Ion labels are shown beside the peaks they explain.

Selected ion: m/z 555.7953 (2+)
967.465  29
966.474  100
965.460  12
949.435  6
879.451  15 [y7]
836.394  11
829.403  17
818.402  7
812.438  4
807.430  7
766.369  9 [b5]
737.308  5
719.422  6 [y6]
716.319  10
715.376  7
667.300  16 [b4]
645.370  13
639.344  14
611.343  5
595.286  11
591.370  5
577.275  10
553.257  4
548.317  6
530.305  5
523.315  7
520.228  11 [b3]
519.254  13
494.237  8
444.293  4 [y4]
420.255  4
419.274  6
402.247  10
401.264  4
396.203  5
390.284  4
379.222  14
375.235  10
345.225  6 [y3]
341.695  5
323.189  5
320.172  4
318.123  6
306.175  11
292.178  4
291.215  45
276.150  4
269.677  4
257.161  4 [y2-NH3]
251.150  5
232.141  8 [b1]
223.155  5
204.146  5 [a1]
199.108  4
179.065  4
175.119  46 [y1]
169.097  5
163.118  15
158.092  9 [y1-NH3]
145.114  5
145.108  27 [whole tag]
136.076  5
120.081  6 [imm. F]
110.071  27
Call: (itraq4)-SC(cam)QFVAVR (prob. 99%)
Error: -1.2 ppm | Intensity explained: 24% | Bond coverage: 6 of 7 | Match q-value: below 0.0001 | Protein: Bifunctional glutamate/proline--tRNA ligase (Eprs1, Q8CGC7) | Taxon: Mus musculus

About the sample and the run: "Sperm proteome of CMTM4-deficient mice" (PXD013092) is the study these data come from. The sample is from Mus musculus. Proteolytic enzyme: trypsin. What were the spectra measured on? Q Exactive.